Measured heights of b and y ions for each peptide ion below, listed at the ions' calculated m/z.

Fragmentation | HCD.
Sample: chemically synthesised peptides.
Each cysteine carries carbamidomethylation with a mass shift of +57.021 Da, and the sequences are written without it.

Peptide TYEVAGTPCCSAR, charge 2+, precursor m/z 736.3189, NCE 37
175.119;0.22 y1
246.156;0.04 y2
265.118;0.95 b2
333.188;0.03 y3
375.655;0.08 y6++
394.161;0.53 b3
493.219;0.10 y4
493.229;0.10 b4
653.249;0.07 y5
750.302;0.93 y6
851.350;0.12 y7
908.371;0.93 y8
979.408;1.00 y9
979.419;1.00 b9
1078.477;0.47 y10
1207.519;0.27 y11

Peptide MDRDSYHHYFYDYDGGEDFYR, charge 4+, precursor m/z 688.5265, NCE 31
175.119;0.37 y1
338.182;0.30 y2
485.251;0.39 y3
521.712;0.41 b8++
544.218;0.11 b12+++
600.278;0.65 y4
603.243;0.46 b9++
676.777;0.34 b10++
729.320;0.24 y5
758.309;0.11 b11++
786.342;0.23 y6
815.823;1.00 b12++
843.363;0.47 y7
905.357;0.38 b7
954.868;0.12 b14++
1042.416;0.10 b8

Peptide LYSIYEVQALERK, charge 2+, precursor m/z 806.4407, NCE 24
277.155;0.25 b2
303.214;0.16 y2
364.187;0.51 b3
432.257;0.17 y3
568.309;0.16 y9++
616.378;0.20 y5
668.367;1.00 y11++
744.436;0.40 y6
749.899;0.16 y12++
843.505;0.41 y7
972.547;0.54 y8
1135.611;0.86 y9
1248.695;0.15 y10
1335.727;0.41 y11

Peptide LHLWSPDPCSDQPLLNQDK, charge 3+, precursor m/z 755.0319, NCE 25
147.113;0.06 y1
251.150;0.05 b2
364.234;0.15 b3
414.235;0.35 y7++
504.241;0.20 y4
550.314;0.09 b4
617.325;0.09 y5
637.346;0.19 b5
707.835;0.59 y12++
718.817;0.28 b12++
827.462;1.00 y7
849.425;0.64 b7
955.521;0.08 y8
1070.548;0.15 y9
1106.509;0.06 b9
1157.580;0.19 y10
1308.568;0.05 b11
1436.626;0.17 b12

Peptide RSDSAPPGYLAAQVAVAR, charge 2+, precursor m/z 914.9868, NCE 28
175.119;0.27 y1
244.140;0.05 b2
359.167;1.00 b3
446.199;0.11 b4
517.237;0.33 b5
522.759;0.04 b10++
558.278;0.14 b11++
593.796;0.04 b12++
656.872;0.16 y13++
707.360;0.20 b14++
742.878;0.06 b15++
931.427;0.05 b9
1044.511;0.05 b10
1312.737;0.30 y13
1383.774;0.05 y14
1470.806;0.51 y15
1484.749;0.04 b15
1654.855;0.05 b17
1672.865;0.04 y17